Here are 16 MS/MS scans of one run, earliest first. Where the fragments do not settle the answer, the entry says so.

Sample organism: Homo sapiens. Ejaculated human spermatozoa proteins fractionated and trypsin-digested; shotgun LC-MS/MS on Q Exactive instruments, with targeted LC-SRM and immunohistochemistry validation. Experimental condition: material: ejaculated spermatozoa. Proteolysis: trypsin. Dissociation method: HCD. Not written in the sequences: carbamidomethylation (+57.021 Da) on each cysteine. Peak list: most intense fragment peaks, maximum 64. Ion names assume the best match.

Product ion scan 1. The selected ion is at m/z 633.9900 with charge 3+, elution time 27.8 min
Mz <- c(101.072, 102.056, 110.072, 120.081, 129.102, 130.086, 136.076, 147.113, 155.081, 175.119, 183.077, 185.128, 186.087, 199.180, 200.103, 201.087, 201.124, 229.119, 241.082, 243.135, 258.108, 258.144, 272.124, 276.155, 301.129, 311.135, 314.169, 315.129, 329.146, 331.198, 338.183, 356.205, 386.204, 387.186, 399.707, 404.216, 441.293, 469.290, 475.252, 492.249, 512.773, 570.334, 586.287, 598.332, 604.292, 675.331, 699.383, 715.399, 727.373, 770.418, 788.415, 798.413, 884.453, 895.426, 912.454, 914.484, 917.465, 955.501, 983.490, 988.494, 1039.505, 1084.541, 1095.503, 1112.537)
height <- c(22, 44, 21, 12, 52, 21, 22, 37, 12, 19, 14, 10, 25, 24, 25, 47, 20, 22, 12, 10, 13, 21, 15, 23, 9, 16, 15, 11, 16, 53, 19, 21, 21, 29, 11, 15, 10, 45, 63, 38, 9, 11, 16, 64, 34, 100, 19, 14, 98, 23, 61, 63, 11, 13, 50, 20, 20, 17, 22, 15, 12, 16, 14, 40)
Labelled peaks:
| m/z | ion |
|---|---|
| 147.113 | y1 |
| 276.155 | y2 |
| 404.216 | y3 |
| 475.252 | y4 |
| 604.292 | y5 |
| 675.331 | y6 |
| 788.415 | y7 |
| 917.465 | y8 |
| 988.494 | y9 |
| 356.205 | b3 |
| 469.290 | b4 |
| 598.332 | b5 |
| 727.373 | b6 |
| 798.413 | b7 |
| 399.707 | b7^2+ |
| 912.454 | b8 |
| 983.490 | b9 |
| 492.249 | b9^2+ |
| 1112.537 | b10 |
| 129.102 | y1-18 |
| 130.086 | y1-17 |
| 258.144 | y2-18 |
| 386.204 | y3-18 |
| 387.186 | y3-17 |
| 586.287 | y5-18 |
| 895.426 | b8-17 |
| 1095.503 | b10-17 |
| 441.293 | a4 |
| 570.334 | a5 |
| 699.383 | a6 |
| 770.418 | a7 |
| 884.453 | a8 |
| 955.501 | a9 |
| 1084.541 | a10 |
| 183.077 | internal EA-18 |
| 185.128 | internal AL |
| 186.087 | internal AN |
| 200.103 | internal QA |
| 201.087 | internal EA |
| 243.135 | internal LE |
| 258.108 | internal QE |
| 272.124 | internal AEA |
| 311.135 | internal EAQ-18 |
| 314.169 | internal ALE |
| 315.129 | internal EAN |
| 329.146 | internal EAQ |
| 101.072 | Q immonium |
| 102.056 | E immonium |
Assignment: RQALEEANAELAEAQEK
Confidence: fairly high

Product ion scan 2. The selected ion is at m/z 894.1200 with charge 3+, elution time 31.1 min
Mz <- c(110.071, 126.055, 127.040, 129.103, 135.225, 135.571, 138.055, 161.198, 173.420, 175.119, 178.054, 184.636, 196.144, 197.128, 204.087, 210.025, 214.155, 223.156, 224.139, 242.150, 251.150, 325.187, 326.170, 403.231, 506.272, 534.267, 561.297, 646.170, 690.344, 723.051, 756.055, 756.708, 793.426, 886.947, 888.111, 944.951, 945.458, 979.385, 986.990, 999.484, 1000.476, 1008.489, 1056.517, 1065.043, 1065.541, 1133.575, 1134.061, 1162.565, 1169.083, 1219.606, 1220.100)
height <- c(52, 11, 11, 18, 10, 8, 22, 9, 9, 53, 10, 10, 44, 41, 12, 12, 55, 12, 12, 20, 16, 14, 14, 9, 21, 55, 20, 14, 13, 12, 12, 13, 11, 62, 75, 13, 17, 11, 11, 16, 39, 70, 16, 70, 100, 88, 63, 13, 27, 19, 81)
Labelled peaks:
| m/z | ion |
|---|---|
| 175.119 | y1 |
| 403.231 | y3 |
| 561.297 | y5 |
| 690.344 | y6 |
| 886.947 | y15^2+ |
| 1008.489 | y17^2+ |
| 1065.043 | y18^2+ |
| 1133.575 | y19^2+ |
| 1169.083 | y20^2+ |
| 1219.606 | y21^2+ |
| 242.150 | b2 |
| 999.484 | y17-18^2+ |
| 1056.517 | y18-17^2+ |
| 224.139 | b2-18 |
| 325.187 | b3-18 |
| 326.170 | b3-17 |
| 534.267 | b5-17 |
| 986.990 | b17-17^2+ |
| 214.155 | a2 |
| 888.111 | precursor-17^3+ |
| 223.156 | internal HL-28 |
| 251.150 | internal HL |
| 110.071 | H immonium |
| 1065.541 | y18^2+ iso1 |
| 1220.100 | y21^2+ iso1 |
Assignment: QLTAHLQDVNRELTNQQEASVER as its M+1 isotope
Confidence: fairly high

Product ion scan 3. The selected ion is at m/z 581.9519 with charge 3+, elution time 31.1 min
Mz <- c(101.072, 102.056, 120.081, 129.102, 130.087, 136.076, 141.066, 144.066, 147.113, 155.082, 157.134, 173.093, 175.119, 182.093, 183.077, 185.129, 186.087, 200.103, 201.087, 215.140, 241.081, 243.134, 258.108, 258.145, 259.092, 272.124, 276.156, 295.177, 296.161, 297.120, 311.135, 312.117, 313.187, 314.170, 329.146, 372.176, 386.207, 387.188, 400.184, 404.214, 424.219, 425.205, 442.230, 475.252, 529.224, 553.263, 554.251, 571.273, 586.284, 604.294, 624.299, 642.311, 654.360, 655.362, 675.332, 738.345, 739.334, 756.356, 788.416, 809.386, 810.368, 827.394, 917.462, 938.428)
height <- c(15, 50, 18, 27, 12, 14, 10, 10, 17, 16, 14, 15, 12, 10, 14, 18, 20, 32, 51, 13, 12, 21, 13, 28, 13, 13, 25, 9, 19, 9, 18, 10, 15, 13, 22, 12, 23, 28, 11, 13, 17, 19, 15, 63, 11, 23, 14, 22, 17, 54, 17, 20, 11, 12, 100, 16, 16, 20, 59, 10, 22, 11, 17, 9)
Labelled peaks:
| m/z | ion |
|---|---|
| 147.113 | y1 |
| 276.156 | y2 |
| 404.214 | y3 |
| 475.252 | y4 |
| 604.294 | y5 |
| 675.332 | y6 |
| 788.416 | y7 |
| 917.462 | y8 |
| 200.103 | b2 |
| 313.187 | b3 |
| 442.230 | b4 |
| 571.273 | b5 |
| 642.311 | b6 |
| 756.356 | b7 |
| 827.394 | b8 |
| 129.102 | y1-18 |
| 130.087 | y1-17 |
| 258.145 | y2-18 |
| 386.207 | y3-18 |
| 387.188 | y3-17 |
| 586.284 | y5-18 |
| 182.093 | b2-18 |
| 183.077 | b2-17 |
| 295.177 | b3-18 |
| 296.161 | b3-17 |
| 424.219 | b4-18 |
| 425.205 | b4-17 |
| 553.263 | b5-18 |
| 554.251 | b5-17 |
| 624.299 | b6-18 |
| 738.345 | b7-18 |
| 809.386 | b8-18 |
| 810.368 | b8-17 |
| 938.428 | b9-18 |
| 101.072 | a1 |
| 157.134 | internal AL-28 |
| 173.093 | internal EA-28 |
| 185.129 | internal AL |
| 186.087 | internal AN |
| 201.087 | internal EA |
| 215.140 | internal LE-28 |
| 241.081 | internal EE-18 |
| 243.134 | internal LE |
| 258.108 | internal QE |
| 259.092 | internal EE |
| 272.124 | internal AEA |
| 311.135 | internal EAQ-18 |
| 314.170 | internal ALE |
| 329.146 | internal EAQ |
| 372.176 | internal LEE |
| 400.184 | internal AEAQ |
| 102.056 | E immonium |
Assignment: QALEEANAELAEAQEK
Confidence: high

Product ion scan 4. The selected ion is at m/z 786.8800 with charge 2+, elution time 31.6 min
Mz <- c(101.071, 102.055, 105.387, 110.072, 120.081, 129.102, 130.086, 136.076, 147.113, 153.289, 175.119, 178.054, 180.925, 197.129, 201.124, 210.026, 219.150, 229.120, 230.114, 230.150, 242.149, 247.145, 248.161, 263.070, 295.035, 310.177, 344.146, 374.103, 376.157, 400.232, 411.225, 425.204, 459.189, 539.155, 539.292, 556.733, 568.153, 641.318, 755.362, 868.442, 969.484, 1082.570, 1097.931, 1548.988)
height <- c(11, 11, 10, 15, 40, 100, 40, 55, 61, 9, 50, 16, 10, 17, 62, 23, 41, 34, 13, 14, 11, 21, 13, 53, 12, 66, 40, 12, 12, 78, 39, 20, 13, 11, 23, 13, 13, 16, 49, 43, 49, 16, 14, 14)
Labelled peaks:
| m/z | ion |
|---|---|
| 147.113 | y1 |
| 248.161 | y2 |
| 411.225 | y3 |
| 641.318 | y5 |
| 755.362 | y6 |
| 868.442 | y7 |
| 969.484 | y8 |
| 1082.570 | y9 |
| 229.120 | b2 |
| 344.146 | b3 |
| 129.102 | y1-18 |
| 130.086 | y1-17 |
| 230.150 | y2-18 |
| 201.124 | a2 |
| 263.070 | internal DM[+15.9949] |
| 376.157 | internal DM[+15.9949]L |
| 102.055 | E immonium |
| 136.076 | Y immonium |
Assignment: VEDM[+15.9949]LTLNETYTK
Confidence: high

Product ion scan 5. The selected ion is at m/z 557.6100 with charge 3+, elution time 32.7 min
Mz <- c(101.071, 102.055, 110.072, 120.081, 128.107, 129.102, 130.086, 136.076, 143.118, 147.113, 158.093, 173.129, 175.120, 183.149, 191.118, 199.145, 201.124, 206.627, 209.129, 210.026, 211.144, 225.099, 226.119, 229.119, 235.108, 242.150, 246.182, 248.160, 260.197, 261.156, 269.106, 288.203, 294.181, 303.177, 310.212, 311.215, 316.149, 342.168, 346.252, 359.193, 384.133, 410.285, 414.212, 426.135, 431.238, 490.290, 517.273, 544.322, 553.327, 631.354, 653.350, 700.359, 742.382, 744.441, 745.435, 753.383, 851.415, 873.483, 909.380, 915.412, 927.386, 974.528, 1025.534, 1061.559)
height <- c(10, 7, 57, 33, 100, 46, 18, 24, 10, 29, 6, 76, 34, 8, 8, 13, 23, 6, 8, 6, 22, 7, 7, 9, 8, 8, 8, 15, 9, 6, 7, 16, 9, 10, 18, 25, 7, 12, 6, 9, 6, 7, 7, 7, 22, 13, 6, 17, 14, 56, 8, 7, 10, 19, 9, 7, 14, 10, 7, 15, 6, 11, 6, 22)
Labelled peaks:
| m/z | ion |
|---|---|
| 175.120 | y1 |
| 303.177 | y2 |
| 431.238 | y3 |
| 544.322 | y4 |
| 631.354 | y5 |
| 744.441 | y6 |
| 873.483 | y7 |
| 974.528 | y8 |
| 1061.559 | y9 |
| 342.168 | b3 |
| 927.386 | b8 |
| 158.093 | y1-17 |
| 414.212 | y3-17 |
| 209.129 | b2-18 |
| 909.380 | b8-18 |
| 128.107 | a1 |
| 199.145 | a2 |
| 384.133 | internal DMH |
| 101.071 | Q immonium |
| 102.055 | E immonium |
| 110.072 | H immonium |
Assignment: [+42.0106]-LADMHSTEISLQQR
Confidence: high

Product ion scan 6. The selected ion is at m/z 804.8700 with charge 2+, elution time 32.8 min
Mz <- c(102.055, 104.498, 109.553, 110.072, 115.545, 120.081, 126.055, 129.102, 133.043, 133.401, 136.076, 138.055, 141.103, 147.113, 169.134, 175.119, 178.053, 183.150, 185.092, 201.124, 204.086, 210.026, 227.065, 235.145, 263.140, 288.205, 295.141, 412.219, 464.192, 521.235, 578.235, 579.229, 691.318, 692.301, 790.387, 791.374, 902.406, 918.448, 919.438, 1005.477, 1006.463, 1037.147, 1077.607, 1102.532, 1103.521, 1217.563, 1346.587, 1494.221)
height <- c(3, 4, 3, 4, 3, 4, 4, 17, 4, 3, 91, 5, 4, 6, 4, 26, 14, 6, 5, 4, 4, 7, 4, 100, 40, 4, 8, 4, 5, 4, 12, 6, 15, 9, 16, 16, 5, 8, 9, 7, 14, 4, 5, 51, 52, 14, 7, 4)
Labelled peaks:
| m/z | ion |
|---|---|
| 175.119 | y1 |
| 464.192 | y3 |
| 578.235 | y4 |
| 691.318 | y5 |
| 790.387 | y6 |
| 918.448 | y7 |
| 1005.477 | y8 |
| 1102.532 | y9 |
| 1217.563 | y10 |
| 263.140 | b2 |
| 235.145 | a2 |
| 185.092 | internal PS |
| 412.219 | internal PSQV |
| 102.055 | E immonium |
| 133.043 | C(cam) immonium |
| 136.076 | Y immonium |
Assignment: YVEN[+0.9840]PSQVLNCER
Confidence: medium
Not ruled out: YVENPSQ[+0.9840]VLNCER - very low

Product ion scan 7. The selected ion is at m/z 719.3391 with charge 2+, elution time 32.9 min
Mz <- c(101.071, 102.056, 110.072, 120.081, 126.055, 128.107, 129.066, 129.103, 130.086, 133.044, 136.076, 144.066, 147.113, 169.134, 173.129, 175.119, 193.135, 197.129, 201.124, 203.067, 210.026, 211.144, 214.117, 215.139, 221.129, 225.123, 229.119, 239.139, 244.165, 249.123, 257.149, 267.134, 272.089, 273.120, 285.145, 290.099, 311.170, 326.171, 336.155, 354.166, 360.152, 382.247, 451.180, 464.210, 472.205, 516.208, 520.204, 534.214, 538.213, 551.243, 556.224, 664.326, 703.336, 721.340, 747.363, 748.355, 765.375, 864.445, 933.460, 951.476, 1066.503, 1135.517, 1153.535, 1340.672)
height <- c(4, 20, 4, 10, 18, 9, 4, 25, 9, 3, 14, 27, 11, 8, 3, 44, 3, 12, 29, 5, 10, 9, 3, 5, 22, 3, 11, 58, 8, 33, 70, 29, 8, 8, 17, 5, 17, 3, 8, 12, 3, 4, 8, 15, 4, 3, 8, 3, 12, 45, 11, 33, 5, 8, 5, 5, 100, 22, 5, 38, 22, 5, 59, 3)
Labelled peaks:
| m/z | ion |
|---|---|
| 175.119 | y1 |
| 464.210 | y4 |
| 551.243 | y5 |
| 664.326 | y6 |
| 765.375 | y7 |
| 864.445 | y8 |
| 951.476 | y9 |
| 1066.503 | y10 |
| 1153.535 | y11 |
| 285.145 | b2 |
| 273.120 | y2-17 |
| 360.152 | y3-17 |
| 534.214 | y5-17 |
| 747.363 | y7-18 |
| 748.355 | y7-17 |
| 933.460 | y9-18 |
| 1135.517 | y11-18 |
| 267.134 | b2-18 |
| 354.166 | b3-18 |
| 556.224 | b5-18 |
| 144.066 | a1 |
| 257.149 | a2 |
| 173.129 | internal LS-28 |
| 197.129 | internal TL-18 |
| 201.124 | internal LS |
| 203.067 | internal SD |
| 215.139 | internal TL |
| 272.089 | internal SDS-18 |
| 290.099 | internal SDS |
| 102.056 | E immonium |
Assignment: [+42.0106]-ELSDSVTLSSSDR
Confidence: high

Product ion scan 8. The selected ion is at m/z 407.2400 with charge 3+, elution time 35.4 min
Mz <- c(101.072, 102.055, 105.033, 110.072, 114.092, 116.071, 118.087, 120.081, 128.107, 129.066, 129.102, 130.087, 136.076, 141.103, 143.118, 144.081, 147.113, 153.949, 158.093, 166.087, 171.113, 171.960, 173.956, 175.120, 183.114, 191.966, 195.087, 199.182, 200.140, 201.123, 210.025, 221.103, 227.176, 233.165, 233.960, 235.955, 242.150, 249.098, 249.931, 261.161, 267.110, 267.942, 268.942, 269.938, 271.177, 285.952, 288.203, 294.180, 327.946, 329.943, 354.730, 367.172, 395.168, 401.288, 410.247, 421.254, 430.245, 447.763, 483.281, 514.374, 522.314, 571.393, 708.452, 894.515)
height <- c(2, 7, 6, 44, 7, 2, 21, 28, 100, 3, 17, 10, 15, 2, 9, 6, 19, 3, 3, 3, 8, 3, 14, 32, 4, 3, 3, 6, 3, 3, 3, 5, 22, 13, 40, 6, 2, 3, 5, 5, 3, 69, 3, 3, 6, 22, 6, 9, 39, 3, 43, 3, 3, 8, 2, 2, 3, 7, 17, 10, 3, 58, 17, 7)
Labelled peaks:
| m/z | ion |
|---|---|
| 175.120 | y1 |
| 288.203 | y2 |
| 401.288 | y3 |
| 514.374 | y4 |
| 571.393 | y5 |
| 708.452 | y6 |
| 354.730 | y6^2+ |
| 894.515 | y8 |
| 447.763 | y8^2+ |
| 483.281 | y9^2+ |
| 158.093 | y1-17 |
| 271.177 | y2-17 |
| 410.247 | y7-18^2+ |
| 128.107 | a1 |
| 227.176 | a2 |
| 101.072 | internal AG-28 |
| 129.066 | internal AG |
| 143.118 | internal VA-28 |
| 171.113 | internal VA |
| 195.087 | internal HG |
| 249.098 | internal EH-18 |
| 267.110 | internal EH |
| 395.168 | internal AGEH |
| 421.254 | internal HGLI |
| 102.055 | E immonium |
| 110.072 | H immonium |
Assignment: [+42.0106]-LVAGEHGLIIR
Confidence: fairly high

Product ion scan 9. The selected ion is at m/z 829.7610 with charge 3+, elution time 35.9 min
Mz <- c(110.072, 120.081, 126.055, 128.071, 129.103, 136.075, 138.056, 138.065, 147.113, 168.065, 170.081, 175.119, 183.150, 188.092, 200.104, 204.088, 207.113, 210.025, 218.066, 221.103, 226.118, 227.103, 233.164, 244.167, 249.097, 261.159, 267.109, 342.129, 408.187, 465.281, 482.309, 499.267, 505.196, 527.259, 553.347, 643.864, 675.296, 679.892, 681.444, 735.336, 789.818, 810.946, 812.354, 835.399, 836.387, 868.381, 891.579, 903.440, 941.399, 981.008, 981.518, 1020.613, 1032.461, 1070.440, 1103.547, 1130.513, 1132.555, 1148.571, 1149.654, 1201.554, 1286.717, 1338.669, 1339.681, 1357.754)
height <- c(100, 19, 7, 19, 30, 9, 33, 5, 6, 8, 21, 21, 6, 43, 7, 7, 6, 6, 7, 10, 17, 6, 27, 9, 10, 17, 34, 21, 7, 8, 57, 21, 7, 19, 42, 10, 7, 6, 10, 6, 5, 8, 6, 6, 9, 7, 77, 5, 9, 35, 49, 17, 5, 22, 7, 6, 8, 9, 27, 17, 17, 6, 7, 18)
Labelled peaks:
| m/z | ion |
|---|---|
| 175.119 | y1 |
| 482.309 | y4 |
| 553.347 | y5 |
| 681.444 | y6 |
| 891.579 | y8 |
| 1020.613 | y9 |
| 1149.654 | y10 |
| 1286.717 | y11 |
| 643.864 | y11^2+ |
| 1357.754 | y12 |
| 981.008 | y17^2+ |
| 261.159 | b2 |
| 527.259 | b4 |
| 868.381 | b7 |
| 1130.513 | b9 |
| 1201.554 | b10 |
| 465.281 | y4-17 |
| 735.336 | b6-18 |
| 1148.571 | b20-17^2+ |
| 233.164 | a2 |
| 499.267 | a4 |
| 227.103 | internal PE |
| 249.097 | internal EH-18 |
| 267.109 | internal EH |
| 342.129 | internal PED |
| 505.196 | internal PEDY |
| 675.296 | internal PEDYVA |
| 110.072 | H immonium |
| 120.081 | F immonium |
| 136.075 | Y immonium |
| 981.518 | y17^2+ iso1 |
Assignment: FLEHPEDYVAHEEPLKAPPLR
Confidence: high

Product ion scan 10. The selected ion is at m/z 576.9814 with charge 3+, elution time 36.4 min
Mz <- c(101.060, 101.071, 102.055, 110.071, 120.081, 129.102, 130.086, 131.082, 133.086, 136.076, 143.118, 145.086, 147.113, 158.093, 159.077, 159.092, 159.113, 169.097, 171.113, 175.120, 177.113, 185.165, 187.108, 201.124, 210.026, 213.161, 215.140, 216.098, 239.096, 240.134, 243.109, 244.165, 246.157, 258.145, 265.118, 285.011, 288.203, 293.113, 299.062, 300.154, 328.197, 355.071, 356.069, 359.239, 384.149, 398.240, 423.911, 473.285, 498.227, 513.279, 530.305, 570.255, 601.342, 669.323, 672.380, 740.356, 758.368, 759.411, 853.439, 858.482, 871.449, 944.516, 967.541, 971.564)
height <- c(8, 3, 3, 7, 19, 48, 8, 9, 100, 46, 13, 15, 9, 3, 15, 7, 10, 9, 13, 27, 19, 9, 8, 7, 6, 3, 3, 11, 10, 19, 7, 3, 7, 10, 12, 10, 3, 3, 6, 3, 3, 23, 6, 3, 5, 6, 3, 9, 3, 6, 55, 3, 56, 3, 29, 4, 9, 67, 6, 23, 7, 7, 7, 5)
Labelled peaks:
| m/z | ion |
|---|---|
| 175.120 | y1 |
| 246.157 | y2 |
| 359.239 | y3 |
| 473.285 | y4 |
| 530.305 | y5 |
| 601.342 | y6 |
| 672.380 | y7 |
| 759.411 | y8 |
| 858.482 | y9 |
| 971.564 | y10 |
| 171.113 | b2 |
| 258.145 | b3 |
| 758.368 | b8 |
| 871.449 | b9 |
| 158.093 | y1-17 |
| 513.279 | y5-17 |
| 240.134 | b3-18 |
| 669.323 | b7-18 |
| 740.356 | b8-18 |
| 853.439 | b9-18 |
| 143.118 | a2 |
| 131.082 | internal AS-28 |
| 159.077 | internal AS |
| 159.113 | internal SV-28 |
| 169.097 | internal SV-18 |
| 185.165 | internal IV-28 |
| 187.108 | internal SV |
| 213.161 | internal IV |
| 216.098 | internal SQ |
| 243.109 | internal AGN |
| 300.154 | internal N[+0.9840]AI |
| 101.071 | Q immonium |
Assignment: VASVSQN[+0.9840]AIVSAAGNIAR
Confidence: medium
Not ruled out: VASVSQ[+0.9840]NAIVSAAGNIAR - very low

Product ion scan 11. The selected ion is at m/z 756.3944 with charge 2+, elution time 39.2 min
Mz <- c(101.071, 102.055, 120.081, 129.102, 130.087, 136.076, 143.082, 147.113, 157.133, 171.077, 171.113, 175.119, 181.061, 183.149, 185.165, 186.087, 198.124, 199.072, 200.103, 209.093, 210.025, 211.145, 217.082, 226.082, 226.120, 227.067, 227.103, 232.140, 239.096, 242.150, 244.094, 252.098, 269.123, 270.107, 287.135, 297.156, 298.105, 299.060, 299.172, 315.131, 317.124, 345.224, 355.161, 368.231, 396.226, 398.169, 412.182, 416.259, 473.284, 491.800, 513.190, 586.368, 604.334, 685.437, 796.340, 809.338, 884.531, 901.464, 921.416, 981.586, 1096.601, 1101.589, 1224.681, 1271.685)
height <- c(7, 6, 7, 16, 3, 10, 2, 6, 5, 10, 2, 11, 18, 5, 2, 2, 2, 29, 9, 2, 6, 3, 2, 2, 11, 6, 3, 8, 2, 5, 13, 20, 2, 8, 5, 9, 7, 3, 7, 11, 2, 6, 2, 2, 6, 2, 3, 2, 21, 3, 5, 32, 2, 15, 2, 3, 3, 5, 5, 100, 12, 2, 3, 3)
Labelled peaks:
| m/z | ion |
|---|---|
| 175.119 | y1 |
| 232.140 | y2 |
| 345.224 | y3 |
| 416.259 | y4 |
| 473.284 | y5 |
| 586.368 | y6 |
| 685.437 | y7 |
| 884.531 | y9 |
| 981.586 | y10 |
| 1224.681 | y12 |
| 217.082 | b2 |
| 199.072 | b2-18 |
| 270.107 | b3-18 |
| 398.169 | b4-18 |
| 513.190 | b5-18 |
| 809.338 | b8-18 |
| 102.055 | a1 |
| 171.113 | internal AV |
| 198.124 | internal PQ-28 |
| 200.103 | internal AQ |
| 226.120 | internal PQ |
| 242.150 | internal LGA |
| 244.094 | internal QD |
| 269.123 | internal SAQ-18 |
| 287.135 | internal SAQ |
| 297.156 | internal PQA |
| 299.172 | internal QAV |
| 315.131 | internal AQD |
| 396.226 | internal PQAV |
| 412.182 | internal AQDP |
| 101.071 | Q immonium |
Assignment: [+42.0106]-SSAQDPQAVLGALGR
Confidence: high

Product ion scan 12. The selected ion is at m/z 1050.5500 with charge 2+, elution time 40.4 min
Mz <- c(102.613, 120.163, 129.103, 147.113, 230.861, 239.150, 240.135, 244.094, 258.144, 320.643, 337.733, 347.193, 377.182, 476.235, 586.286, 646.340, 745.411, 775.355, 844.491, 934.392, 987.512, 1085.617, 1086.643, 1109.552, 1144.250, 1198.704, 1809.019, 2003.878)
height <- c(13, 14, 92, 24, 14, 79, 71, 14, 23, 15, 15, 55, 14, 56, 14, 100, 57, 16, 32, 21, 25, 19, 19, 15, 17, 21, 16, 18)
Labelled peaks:
| m/z | ion |
|---|---|
| 147.113 | y1 |
| 347.193 | y3 |
| 476.235 | y4 |
| 646.340 | y6 |
| 745.411 | y7 |
| 1085.617 | y10 |
| 1198.704 | y11 |
| 129.103 | y1-18 |
| 258.144 | y2-18 |
| 239.150 | b2-18 |
| 240.135 | b2-17 |
| 1109.552 | b10-18 |
| 244.094 | internal NE |
Assignment: QKNESADQLIQVVGIEAEK as its M+1 isotope
Confidence: fairly high

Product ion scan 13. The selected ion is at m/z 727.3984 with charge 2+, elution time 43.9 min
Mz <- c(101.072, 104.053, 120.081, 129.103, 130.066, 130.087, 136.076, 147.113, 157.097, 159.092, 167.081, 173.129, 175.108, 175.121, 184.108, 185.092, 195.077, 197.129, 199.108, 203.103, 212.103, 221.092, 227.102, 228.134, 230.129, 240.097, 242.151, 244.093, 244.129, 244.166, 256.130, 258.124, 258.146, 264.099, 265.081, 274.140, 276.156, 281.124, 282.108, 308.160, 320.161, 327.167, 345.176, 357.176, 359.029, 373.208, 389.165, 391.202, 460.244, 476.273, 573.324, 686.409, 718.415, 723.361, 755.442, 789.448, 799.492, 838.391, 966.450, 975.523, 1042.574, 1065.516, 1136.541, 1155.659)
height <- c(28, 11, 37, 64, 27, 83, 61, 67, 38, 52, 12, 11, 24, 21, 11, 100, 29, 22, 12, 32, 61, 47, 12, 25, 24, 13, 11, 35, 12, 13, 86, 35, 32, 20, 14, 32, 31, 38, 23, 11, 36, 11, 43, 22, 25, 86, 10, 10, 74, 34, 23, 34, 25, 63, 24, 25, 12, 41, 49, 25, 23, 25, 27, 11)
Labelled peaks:
| m/z | ion |
|---|---|
| 147.113 | y1 |
| 276.156 | y2 |
| 373.208 | y3 |
| 460.244 | y4 |
| 573.324 | y5 |
| 686.409 | y6 |
| 799.492 | y7 |
| 1042.574 | y9 |
| 1155.659 | y10 |
| 212.103 | b2 |
| 129.103 | y1-18 |
| 130.087 | y1-17 |
| 258.146 | y2-18 |
| 195.077 | b2-17 |
| 281.124 | b3-18 |
| 282.108 | b3-17 |
| 184.108 | a2 |
| 357.176 | internal IN[+0.9840]Q |
| 101.072 | Q immonium |
Assignment: NPSIN[+0.9840]QILLSPEK
Confidence: medium
Not ruled out: NPSINQ[+0.9840]ILLSPEK - very low

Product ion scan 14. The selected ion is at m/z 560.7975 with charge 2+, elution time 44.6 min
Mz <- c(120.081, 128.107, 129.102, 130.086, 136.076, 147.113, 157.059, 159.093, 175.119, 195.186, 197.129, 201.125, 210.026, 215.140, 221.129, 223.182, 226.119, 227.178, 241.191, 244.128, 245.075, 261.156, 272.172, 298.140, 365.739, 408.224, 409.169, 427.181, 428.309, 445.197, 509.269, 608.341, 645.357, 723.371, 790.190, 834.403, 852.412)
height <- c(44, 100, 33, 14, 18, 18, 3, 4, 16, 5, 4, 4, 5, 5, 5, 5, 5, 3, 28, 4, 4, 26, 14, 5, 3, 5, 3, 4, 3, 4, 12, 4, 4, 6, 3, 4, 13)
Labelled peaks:
| m/z | ion |
|---|---|
| 147.113 | y1 |
| 261.156 | y2 |
| 408.224 | y3 |
| 509.269 | y4 |
| 608.341 | y5 |
| 723.371 | y6 |
| 852.412 | y7 |
| 129.102 | y1-18 |
| 130.086 | y1-17 |
| 244.128 | y2-17 |
| 834.403 | y7-18 |
| 128.107 | a1 |
| 241.191 | a2 |
| 201.125 | internal VT |
| 245.075 | internal ED |
| 445.197 | internal EDVT |
| 120.081 | F immonium |
Assignment: [+42.0106]-LLEDVTFNK
Confidence: high

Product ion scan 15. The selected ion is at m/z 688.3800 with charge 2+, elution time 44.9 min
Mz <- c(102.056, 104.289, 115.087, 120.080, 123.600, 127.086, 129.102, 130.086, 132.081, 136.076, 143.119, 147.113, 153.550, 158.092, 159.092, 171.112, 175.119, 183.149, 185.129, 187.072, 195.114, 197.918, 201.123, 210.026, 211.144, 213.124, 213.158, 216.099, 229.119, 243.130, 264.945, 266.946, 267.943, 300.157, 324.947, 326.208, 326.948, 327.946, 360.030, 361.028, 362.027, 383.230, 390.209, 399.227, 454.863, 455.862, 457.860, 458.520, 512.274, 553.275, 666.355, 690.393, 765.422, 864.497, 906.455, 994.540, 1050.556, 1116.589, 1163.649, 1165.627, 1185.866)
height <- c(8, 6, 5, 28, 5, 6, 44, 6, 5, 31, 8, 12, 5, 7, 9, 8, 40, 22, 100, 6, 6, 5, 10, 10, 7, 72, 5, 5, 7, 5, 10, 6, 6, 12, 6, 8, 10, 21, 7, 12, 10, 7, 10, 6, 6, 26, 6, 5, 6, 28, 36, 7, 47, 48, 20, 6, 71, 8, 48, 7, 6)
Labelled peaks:
| m/z | ion |
|---|---|
| 175.119 | y1 |
| 390.209 | y4 |
| 553.275 | y5 |
| 666.355 | y6 |
| 765.422 | y7 |
| 864.497 | y8 |
| 1050.556 | y10 |
| 1163.649 | y11 |
| 213.124 | b2 |
| 326.208 | b3 |
| 383.230 | b4 |
| 512.274 | b5 |
| 158.092 | y1-17 |
| 195.114 | b2-18 |
| 185.129 | a2 |
| 143.119 | internal LG-28 |
| 171.112 | internal LG |
| 187.072 | internal GE |
| 201.123 | internal EV-28 |
| 213.158 | internal VL |
| 216.099 | internal SGA |
| 229.119 | internal EV |
| 300.157 | internal LGE |
| 399.227 | internal VLGE |
| 102.056 | E immonium |
| 136.076 | Y immonium |
Assignment: [+42.0106]-AVLGEVVLYSGAR
Confidence: high

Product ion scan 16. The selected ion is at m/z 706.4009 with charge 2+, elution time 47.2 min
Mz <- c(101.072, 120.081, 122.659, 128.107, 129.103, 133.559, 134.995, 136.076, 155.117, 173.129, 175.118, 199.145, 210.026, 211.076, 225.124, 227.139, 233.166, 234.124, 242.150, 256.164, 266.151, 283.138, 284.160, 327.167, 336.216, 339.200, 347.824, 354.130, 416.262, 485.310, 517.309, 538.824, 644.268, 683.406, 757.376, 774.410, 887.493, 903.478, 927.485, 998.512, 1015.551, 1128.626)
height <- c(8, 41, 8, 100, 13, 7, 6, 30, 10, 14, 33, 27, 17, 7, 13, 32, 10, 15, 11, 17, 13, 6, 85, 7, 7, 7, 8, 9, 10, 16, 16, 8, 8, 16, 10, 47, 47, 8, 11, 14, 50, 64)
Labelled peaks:
| m/z | ion |
|---|---|
| 175.118 | y1 |
| 416.262 | y3 |
| 517.309 | y4 |
| 774.410 | y6 |
| 887.493 | y7 |
| 1015.551 | y8 |
| 1128.626 | y9 |
| 284.160 | b2 |
| 757.376 | y6-17 |
| 266.151 | b2-18 |
| 128.107 | a1 |
| 256.164 | a2 |
| 242.150 | internal QL |
| 101.072 | Q immonium |
Assignment: [+42.0106]-IQLQIQETLQR
Confidence: high